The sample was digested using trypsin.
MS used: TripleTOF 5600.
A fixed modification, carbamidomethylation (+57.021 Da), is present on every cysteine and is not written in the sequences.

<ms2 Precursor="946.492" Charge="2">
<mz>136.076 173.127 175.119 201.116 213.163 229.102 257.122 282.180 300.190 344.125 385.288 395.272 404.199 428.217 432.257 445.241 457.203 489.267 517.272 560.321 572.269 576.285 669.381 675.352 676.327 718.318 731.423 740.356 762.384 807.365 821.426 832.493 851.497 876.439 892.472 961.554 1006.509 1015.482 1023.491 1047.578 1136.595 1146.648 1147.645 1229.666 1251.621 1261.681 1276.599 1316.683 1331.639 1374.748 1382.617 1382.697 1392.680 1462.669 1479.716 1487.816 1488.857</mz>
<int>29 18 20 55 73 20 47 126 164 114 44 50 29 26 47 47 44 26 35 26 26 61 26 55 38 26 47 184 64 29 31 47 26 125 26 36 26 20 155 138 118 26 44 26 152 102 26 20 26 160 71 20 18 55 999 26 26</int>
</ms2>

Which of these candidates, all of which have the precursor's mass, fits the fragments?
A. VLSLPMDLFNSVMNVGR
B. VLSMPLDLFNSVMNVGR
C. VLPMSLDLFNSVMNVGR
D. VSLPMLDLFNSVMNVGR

VLSLPMDLFNSVMNVGR, labeled A. A count of matched b and y ions gives 13 for A, 11 for B, 10 for C and 10 for D.

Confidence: 0.99
Interpreted peaks: 175.119 -> y1, 213.163 -> b2, 229.102 -> int. PM, 282.180 -> b3-H2O, 300.190 -> b3, 344.125 -> int. PMD, 395.272 -> b4-H2O, 428.217 -> y4-NH3, 576.285 -> y5, 675.352 -> y6, 718.318 -> int. PMDLFN, 740.356 -> y13^2, 762.384 -> y7, 876.439 -> y8, 1023.491 -> y9, 1136.595 -> y10, 1251.621 -> y11, 1316.683 -> b12, 1462.669 -> y13-NH3, 1479.716 -> y13